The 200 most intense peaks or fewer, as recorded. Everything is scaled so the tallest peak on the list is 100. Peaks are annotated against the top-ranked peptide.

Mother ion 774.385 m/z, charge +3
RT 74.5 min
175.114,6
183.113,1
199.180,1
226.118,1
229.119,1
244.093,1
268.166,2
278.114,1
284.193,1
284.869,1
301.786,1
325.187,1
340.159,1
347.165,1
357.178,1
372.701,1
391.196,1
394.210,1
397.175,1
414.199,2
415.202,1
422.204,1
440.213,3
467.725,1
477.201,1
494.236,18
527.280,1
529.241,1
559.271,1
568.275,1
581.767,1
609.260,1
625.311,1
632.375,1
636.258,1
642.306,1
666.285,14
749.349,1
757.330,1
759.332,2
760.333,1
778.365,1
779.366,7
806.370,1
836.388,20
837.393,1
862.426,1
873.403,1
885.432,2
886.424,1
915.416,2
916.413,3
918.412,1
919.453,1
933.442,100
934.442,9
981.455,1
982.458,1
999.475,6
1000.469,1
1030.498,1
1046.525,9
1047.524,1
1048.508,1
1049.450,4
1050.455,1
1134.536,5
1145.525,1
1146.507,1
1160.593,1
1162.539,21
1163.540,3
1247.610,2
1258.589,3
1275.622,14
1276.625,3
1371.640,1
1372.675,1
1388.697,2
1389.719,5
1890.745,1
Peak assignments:
347.17  y3 +GDR
494.24  y4 +F
609.26  y5 +D
666.29  y6 +G
779.37  y7 +L
836.39  y8 +G
933.44  y9 +P
1046.53  y10 +I
229.12  b2 +ID
357.18  b3 +Q
414.20  b4 +G
527.28  b5 +L
642.31  b6 +D
757.33  b7 +D
885.43  b8 +K
999.48  b9 +N
1162.54  b10 +Y
581.77  b10++
1275.62  b11 +I
1388.70  b12 +I
916.41  y9-NH3
397.18  b4-NH3
981.46  b9-H2O
1258.59  b11-NH3
1134.54  a10
244.09  int(DQ)
268.17  int(IPG)
278.11  int(NY)
325.19  int(PGLG)
391.20  int(NYI)
440.21  int(PGLGD)
415.20  b4 iso1
837.39  y8 iso1
934.44  y9 iso1
982.46  b9-H2O iso1
1000.47  b9 iso1
1047.52  y10 iso1
1163.54  b10 iso1
1276.63  b11 iso1
Candidate: IDQGLDDKNYIIPGLGDFGDR
Assignment confidence: 0.99
Runners-up: none close
Molecular formula: C102H157N27O35
Theoretical neutral mass: 2320.1335 Da
Backbone bonds with an ion: 17 of 20
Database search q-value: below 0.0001
Source protein: uracil phosphoribosyltransferase (SMACR_07016, A0A8S8ZFL1)
Cleavage: one end was not made by the enzyme

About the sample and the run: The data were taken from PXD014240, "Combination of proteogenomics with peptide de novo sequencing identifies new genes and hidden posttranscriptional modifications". The origin of the sample is Sordaria macrospora. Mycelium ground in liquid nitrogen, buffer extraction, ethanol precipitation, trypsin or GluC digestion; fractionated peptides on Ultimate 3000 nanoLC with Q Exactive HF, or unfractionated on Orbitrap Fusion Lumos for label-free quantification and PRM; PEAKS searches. Conditions of this sample: strain: R19027 (wild type); genotype: wild type; genome: PRJNA391581; material: mycelium; time: 7 days; medium: BMM liquid medium; method: trypsin digestion, pH 8. Protease: trypsin.